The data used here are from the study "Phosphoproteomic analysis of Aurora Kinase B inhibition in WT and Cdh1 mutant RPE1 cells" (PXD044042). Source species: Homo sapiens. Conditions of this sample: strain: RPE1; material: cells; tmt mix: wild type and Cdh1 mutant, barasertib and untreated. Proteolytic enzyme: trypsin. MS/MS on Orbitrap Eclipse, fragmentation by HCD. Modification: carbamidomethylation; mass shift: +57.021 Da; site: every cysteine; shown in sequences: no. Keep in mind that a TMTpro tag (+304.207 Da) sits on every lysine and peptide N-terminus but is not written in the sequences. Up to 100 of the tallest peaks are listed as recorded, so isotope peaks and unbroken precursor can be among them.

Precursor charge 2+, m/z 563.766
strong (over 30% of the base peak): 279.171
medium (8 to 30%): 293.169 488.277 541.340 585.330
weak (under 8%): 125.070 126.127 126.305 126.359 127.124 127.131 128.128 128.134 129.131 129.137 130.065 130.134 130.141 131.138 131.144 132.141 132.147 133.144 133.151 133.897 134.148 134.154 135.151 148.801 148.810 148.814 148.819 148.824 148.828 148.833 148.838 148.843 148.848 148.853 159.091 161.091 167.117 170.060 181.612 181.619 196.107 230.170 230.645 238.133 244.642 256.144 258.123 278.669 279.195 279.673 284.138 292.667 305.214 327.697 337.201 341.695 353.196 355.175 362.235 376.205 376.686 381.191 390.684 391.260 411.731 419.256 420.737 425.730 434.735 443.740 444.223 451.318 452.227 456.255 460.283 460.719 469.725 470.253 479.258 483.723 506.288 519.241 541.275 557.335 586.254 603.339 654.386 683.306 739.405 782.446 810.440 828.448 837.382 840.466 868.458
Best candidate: GGS(+79.97)PPWAA [almost certain]
Modifications: phosphorylation on S3 | Formula: C42[13C]7H73N10[15N]2O16P | From protein: Myosin light chain kinase, smooth muscle (MYLK, Q15746) | Protein's organism: Homo sapiens | Precursor neutral mass: 1125.517 Da | Termini: one end was not made by the enzyme
Ion assignments: 126.127 is reporter ion | 127.124 is reporter ion | 127.131 is reporter ion | 128.128 is reporter ion | 128.134 is reporter ion | 129.131 is reporter ion | 129.137 is reporter ion | 130.134 is reporter ion | 130.141 is reporter ion | 131.138 is reporter ion | 131.144 is reporter ion | 132.141 is reporter ion | 132.147 is reporter ion | 133.144 is reporter ion | 133.151 is reporter ion | 134.148 is reporter ion | 134.154 is reporter ion | 135.151 is reporter ion | 159.091 is immonium W | 161.091 is y2 | 305.214 is cleaved tag | 355.175 is internal PWA | 362.235 is b1 | 381.191 is internal PPW | 391.260 is a2 | 419.256 is b2 | 444.223 is y4 | 452.227 is internal PPWA | 488.277 is b3-H3PO4 | 541.275 is y5 | 585.330 is b4-H3PO4 | 586.254 is b3 | 683.306 is b4 | 868.458 is b6-H3PO4